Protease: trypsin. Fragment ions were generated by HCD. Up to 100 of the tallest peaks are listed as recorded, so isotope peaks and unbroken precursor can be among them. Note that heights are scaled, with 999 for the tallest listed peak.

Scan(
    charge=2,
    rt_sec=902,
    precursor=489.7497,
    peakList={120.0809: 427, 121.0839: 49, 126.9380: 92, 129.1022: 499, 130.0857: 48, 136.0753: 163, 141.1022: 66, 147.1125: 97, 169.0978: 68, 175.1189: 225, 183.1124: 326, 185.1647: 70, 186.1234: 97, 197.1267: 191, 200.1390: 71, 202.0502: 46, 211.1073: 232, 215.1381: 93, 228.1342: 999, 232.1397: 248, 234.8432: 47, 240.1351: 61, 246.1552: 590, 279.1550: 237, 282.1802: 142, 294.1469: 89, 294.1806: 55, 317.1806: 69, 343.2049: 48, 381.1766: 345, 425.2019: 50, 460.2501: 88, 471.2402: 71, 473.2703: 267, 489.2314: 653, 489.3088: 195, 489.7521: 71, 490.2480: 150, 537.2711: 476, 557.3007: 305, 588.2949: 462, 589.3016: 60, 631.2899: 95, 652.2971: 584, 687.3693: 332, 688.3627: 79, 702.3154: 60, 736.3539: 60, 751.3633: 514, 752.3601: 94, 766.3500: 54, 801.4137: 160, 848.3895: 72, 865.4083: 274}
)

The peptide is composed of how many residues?
Length: 9 residues.

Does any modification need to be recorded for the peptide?
Yep: oxidation on M8.

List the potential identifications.
LNVDGVSM(+15.99)K
Probability: 99%

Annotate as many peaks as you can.
129.1022 y1-H2O, 130.0857 y1-NH3, 147.1125 y1, 200.1390 a2, 211.1073 b2-NH3, 228.1342 b2, 294.1469 y2, 317.1806 y3-CH4SO, 381.1766 y3, 425.2019 b4-NH3, 473.2703 y5-CH4SO, 489.7521 precursor(2+), 537.2711 y5, 588.2949 y6-CH4SO, 589.3016 y6-CH4SO isotope, 652.2971 y6, 687.3693 y7-CH4SO, 751.3633 y7, 752.3601 y7 isotope, 801.4137 y8-CH4SO, 848.3895 y8-NH3, 865.4083 y8

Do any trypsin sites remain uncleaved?
None were missed.

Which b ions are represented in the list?
b2.

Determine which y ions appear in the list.
y1, y2, y3, y5, y6, y7 and y8.

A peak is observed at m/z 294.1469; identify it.
The signal at m/z 294.1469 corresponds to y2, namely the last 2 residues (MK), charge 1+.